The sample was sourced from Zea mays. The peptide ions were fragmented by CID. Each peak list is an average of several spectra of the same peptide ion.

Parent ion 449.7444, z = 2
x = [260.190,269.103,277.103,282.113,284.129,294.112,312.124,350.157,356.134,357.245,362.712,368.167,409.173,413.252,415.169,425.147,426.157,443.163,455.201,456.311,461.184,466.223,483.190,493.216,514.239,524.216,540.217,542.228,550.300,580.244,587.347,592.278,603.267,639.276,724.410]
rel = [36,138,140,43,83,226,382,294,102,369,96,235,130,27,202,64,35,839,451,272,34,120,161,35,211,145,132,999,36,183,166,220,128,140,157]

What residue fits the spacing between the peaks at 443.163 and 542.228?
Spacing 99.065 -> valine (V), residue mass 99.068.

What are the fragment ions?
y2+ +LK 260.190 | y3+ +P 357.245 | y4+ +V 456.311 | y5+ +M 587.347 | y6+ +H 724.410 | y6++ 362.712 | b3+ +SSH 312.124 | b4+ +M 443.163 | b5+ +V 542.228 | b6+ +P 639.276 | b3-H2O+ 294.112 | b4-H2O+ 425.147 | b5-H2O+ 524.216 | a3+ 284.129 | a4+ 415.169 | a5+ 514.239 | int. HM 269.103 | int. SHM 356.134 | int. HMV 368.167 | int. SHMV 455.201 | b4-H2O+ isotope 426.157

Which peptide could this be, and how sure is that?
SSHMVPLK, firm

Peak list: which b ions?
b3, b4, b5 and b6.

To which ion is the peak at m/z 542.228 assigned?
m/z 542.228 is identified as b5+, representing the first 5 residues (SSHMV), charge 1+.

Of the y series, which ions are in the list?
y2, y3, y4, y5 and y6.